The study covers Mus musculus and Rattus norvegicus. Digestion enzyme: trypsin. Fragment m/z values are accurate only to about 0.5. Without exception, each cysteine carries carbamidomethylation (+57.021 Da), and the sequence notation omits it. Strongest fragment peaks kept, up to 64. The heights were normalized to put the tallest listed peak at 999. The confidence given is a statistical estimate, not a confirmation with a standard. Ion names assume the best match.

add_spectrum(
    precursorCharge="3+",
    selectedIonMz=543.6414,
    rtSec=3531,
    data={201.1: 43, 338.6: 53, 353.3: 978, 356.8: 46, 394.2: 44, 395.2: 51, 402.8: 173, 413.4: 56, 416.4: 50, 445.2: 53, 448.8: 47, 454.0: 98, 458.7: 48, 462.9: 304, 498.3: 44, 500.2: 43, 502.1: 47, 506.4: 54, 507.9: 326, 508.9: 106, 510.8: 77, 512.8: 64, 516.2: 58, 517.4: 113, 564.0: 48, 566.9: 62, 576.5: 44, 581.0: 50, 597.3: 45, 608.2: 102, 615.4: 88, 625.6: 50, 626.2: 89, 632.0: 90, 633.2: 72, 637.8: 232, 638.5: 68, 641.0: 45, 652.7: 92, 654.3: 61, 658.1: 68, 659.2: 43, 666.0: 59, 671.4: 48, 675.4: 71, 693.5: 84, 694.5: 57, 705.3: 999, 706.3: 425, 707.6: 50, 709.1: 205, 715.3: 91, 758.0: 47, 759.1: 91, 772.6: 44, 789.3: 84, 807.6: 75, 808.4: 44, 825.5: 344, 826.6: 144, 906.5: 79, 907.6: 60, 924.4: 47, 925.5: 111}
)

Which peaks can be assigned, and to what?
* 608.2 = y6
* 705.3 = y7
* 353.3 = y7++
* 402.8 = y8++
* 507.9 = y10++
* 671.4 = y13++
* 715.3 = y14++
* 201.1 = b2
* 615.4 = b6
* 825.5 = b8
* 462.9 = b9++
* 454.0 = b9-H2O++
* 706.3 = y7 isotope
* 826.6 = b8 isotope

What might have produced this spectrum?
{"ISSLTLPIVPSSEASK": 0.99}

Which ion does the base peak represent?
At m/z 705.3: y7, corresponding to the last 7 residues (PSSEASK), charge 1+.

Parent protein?
Gamma-aminobutyric acid receptor subunit alpha-6 (Gabra6, P16305, Mus musculus), residues 374 to 389; number of other genes with the same peptide: 1.

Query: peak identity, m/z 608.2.
m/z 608.2 represents y6, namely the last 6 residues (SSEASK), charge 1+.